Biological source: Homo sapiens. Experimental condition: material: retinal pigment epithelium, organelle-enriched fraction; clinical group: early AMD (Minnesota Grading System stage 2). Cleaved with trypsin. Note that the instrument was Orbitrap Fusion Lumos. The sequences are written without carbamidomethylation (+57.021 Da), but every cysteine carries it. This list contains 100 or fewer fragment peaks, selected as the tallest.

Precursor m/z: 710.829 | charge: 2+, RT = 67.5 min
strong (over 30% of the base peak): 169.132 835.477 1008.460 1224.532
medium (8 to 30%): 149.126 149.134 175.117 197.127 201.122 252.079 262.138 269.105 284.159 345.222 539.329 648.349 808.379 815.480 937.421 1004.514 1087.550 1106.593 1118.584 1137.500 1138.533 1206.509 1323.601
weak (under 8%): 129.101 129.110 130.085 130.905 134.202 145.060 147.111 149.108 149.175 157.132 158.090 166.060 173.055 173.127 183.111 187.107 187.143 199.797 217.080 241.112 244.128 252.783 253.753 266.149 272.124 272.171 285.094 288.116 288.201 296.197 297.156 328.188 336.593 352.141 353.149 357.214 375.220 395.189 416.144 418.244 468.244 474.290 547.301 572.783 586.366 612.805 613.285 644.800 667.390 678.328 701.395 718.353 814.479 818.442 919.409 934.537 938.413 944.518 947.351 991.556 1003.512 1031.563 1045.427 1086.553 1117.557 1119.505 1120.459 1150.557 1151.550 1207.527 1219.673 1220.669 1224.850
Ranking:
1. PVSEAECTAMGLR (very high, 99%)
Elemental formula: C57H97N17O21S2
Matched intensity: 43%
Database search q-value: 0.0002
Observed mass: 1419.643 Da
Peptide ends: one end was not made by the enzyme
Residues whose order the peaks leave open: A9-M10
Explained peaks: 175.117 [y_1], 288.201 [y_2], 345.222 [y_3], 547.301 [y_5], 648.349 [y_6], 808.379 [y_7], 937.421 [y_8], 1008.460 [y_9], 1137.500 [y_10], 1224.532 [y_11], 1323.601 [y_12], 197.127 [b_2], 284.159 [b_3], 613.285 [b_6], 158.090 [y_1-NH3], 919.409 [y_8-H2O], 1206.509 [y_11-H2O], 266.149 [b_3-H2O], 395.189 [b_4-H2O], 169.132 [a_2], 187.107 [int VS], 217.080 [int SE], 288.116 [int SEA]